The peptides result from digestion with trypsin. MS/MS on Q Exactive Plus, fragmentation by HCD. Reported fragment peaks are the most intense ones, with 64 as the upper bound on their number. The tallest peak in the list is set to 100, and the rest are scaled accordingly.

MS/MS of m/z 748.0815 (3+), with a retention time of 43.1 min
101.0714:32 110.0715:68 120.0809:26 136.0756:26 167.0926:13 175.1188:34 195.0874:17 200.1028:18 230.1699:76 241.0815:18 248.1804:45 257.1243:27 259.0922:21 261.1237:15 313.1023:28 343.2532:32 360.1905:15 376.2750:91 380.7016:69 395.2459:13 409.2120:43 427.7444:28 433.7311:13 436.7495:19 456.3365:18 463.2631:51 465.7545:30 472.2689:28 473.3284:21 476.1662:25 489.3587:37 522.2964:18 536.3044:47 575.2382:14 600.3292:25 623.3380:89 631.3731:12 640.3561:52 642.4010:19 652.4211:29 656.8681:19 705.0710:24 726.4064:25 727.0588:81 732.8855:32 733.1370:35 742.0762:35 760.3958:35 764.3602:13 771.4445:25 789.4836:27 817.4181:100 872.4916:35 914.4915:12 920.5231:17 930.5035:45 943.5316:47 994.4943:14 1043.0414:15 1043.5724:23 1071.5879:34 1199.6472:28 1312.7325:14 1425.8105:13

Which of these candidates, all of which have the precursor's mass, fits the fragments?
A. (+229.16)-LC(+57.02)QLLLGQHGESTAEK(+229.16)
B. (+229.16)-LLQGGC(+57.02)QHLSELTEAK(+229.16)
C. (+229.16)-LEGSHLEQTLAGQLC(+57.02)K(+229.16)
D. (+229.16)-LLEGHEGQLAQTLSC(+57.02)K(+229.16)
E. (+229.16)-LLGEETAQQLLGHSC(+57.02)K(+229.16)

E - (+229.16)-LLGEETAQQLLGHSC(+57.02)K(+229.16). How many b and y ions does each candidate match? 2 for A, 3 for B, 3 for C, 6 for D and 20 for E.

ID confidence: 99%
Fragment annotation:
- y5+, 817.4181
- y1+, 376.2750
- y3+, 623.3380
- tag ion, 230.1699
- y4++, 380.7016
- Imm-H, 110.0715
- y2+, 536.3044
- b7+, 943.5316
- y6+, 930.5035
- y5++, 409.2120
- y4+, 760.3958
- b6+, 872.4916
- p-H2O+++, 742.0762
- b8+, 1071.5879
- Imm-Q, 101.0714
- b1+, 343.2532
- y6++, 465.7545
- b9+, 1199.6472
- int. QQ, 257.1243
- b5+, 771.4445
- int. EE, 259.0922
- b4+, 642.4010
- int. AQ, 200.1028
- int. EE-H2O, 241.0815
- b2+, 456.3365
- y7++, 522.2964
- int. GH, 195.0874
- b10+, 1312.7325
- b11+, 1425.8105
- int. GH-CO, 167.0926